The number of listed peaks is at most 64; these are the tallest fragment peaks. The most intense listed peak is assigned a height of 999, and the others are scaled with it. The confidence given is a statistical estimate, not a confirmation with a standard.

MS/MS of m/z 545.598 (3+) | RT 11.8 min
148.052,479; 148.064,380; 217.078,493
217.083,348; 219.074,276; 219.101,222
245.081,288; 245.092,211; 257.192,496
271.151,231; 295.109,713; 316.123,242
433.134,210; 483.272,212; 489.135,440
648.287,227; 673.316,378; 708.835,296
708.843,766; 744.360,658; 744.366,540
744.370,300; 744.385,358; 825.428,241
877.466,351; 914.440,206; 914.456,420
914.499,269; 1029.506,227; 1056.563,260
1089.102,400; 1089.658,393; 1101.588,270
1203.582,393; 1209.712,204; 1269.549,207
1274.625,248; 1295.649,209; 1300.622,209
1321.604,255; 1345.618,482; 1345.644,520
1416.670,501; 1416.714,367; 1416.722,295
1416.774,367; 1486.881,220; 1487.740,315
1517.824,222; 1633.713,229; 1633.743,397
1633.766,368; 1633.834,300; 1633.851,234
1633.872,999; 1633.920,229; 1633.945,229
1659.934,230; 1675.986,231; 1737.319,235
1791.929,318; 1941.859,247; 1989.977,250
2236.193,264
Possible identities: {"DEAEKAKAAAM(+15.99)AAAAAE": "confident"}
Modifications: oxidation on M11
Elemental formula: C66H111N19O27S
Bond coverage: 8 of 16
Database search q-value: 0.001
Protein match: NEDD4 family-interacting protein 2 (NDFIP2, Q9NV92)
Protein positions: 187-203
Observed mass: 1633.772 Da
Fragment assignments:
148.052,479 "?"; 148.064,380 "y1"; 217.078,493 "?"
217.083,348 "a2"; 219.074,276 "?"; 219.101,222 "y2"
245.081,288 "b2"; 245.092,211 "?"; 257.192,496 "?"
271.151,231 "?"; 295.109,713 "?"; 316.123,242 "b3"
433.134,210 "?"; 483.272,212 "?"; 489.135,440 "?"
648.287,227 "?"; 673.316,378 "b14²⁺"; 708.835,296 "?"
708.843,766 "b15²⁺"; 744.360,658 "b16²⁺"; 744.366,540 "?"
744.370,300 "?"; 744.385,358 "?"; 825.428,241 "b8-H2O"
877.466,351 "?"; 914.440,206 "?"; 914.456,420 "b9"
914.499,269 "?"; 1029.506,227 "?"; 1056.563,260 "?"
1089.102,400 "?"; 1089.658,393 "?"; 1101.588,270 "?"
1203.582,393 "b12"; 1209.712,204 "?"; 1269.549,207 "?"
1274.625,248 "b13"; 1295.649,209 "?"; 1300.622,209 "?"
1321.604,255 "?"; 1345.618,482 "?"; 1345.644,520 "b14"
1416.670,501 "b15"; 1416.714,367 "?"; 1416.722,295 "?"
1416.774,367 "?"; 1486.881,220 "?"; 1487.740,315 "b16"
1517.824,222 "?"; 1633.713,229 "?"; 1633.743,397 "?"
1633.766,368 "?"; 1633.834,300 "?"; 1633.851,234 "?"
1633.872,999 "?"; 1633.920,229 "?"; 1633.945,229 "?"
1659.934,230 "?"; 1675.986,231 "?"; 1737.319,235 "?"
1791.929,318 "?"; 1941.859,247 "?"; 1989.977,250 "?"
2236.193,264 "?"

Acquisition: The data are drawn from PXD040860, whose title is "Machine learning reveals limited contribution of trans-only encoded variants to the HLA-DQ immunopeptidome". The sample originates from Homo sapiens. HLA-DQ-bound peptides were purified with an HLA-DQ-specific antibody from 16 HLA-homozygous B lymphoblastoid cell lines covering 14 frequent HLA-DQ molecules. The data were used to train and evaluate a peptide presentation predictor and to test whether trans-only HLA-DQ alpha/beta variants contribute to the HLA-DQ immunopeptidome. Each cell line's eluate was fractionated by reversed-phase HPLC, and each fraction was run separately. Sample conditions: run type: fraction series; strain: IHW09013; material: HLA-homozygous B lymphoblastoid cells; medium: RPMI with 15% fetal bovine serum and sodium pyruvate; extract: HLA-DQ-bound peptides (SPVL3 antibody affinity eluate); fraction: RP-HPLC fraction 19. Peptides analyzed as is, no protease digest. The instrument used was TripleTOF 5600.